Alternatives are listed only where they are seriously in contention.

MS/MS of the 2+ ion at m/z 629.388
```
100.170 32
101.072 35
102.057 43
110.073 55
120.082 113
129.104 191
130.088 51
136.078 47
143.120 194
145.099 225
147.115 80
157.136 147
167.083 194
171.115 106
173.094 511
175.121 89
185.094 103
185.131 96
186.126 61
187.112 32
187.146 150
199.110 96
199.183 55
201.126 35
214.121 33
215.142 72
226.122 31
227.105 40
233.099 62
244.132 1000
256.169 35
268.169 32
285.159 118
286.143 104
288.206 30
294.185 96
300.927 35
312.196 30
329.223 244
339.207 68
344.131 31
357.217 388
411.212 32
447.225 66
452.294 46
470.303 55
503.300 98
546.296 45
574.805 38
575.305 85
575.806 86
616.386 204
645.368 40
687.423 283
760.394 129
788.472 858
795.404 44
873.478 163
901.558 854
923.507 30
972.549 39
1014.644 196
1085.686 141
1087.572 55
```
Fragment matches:
mz,ion
175.121,y1 +R
288.206,y2 +I
503.300,y4 +NT
616.386,y5 +I
687.423,y6 +A
788.472,y7 +T
901.558,y8 +I
1014.644,y9 +I
1085.686,y10 +A
173.094,b2 +TA
244.132,b3 +A
357.217,b4 +I
470.303,b5 +I
226.122,b3-H2O
339.207,b4-H2O
452.294,b5-H2O
145.099,a2
329.223,a4
157.136,internal AI-CO
185.131,internal AI
187.146,internal IT-CO
215.142,internal IT
256.169,internal AAI
Best hit: TAAIITAINTIR
Probability correct: 99%
Could also be: -
Chemical formula: C55H100N16O17; Calculated monoisotopic mass: 1256.7452 Da; Intensity explained: 66%; Bond coverage: 9 of 11; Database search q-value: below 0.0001; From protein: GTP-binding protein (C122C_1043, A0A9Q3XT11); Taxon: Leuconostoc gasicomitatum; Measured neutral mass: 1256.761 Da; Order not fixed by the main ion series: T1-A2, N9-T10
Another precursor seems to contribute: GINVLDVVNADK [z=2] - y1 147.115, b2 171.115, b3 285.159, y4 447.225, y5 546.296, y6 645.368, y7 760.394, y8 873.478, y9 972.549

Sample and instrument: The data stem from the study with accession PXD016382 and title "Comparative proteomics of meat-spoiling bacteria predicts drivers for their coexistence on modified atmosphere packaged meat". The peptides result from digestion with trypsin. Recorded with HCD fragmentation (instrument: Q Exactive HF-X).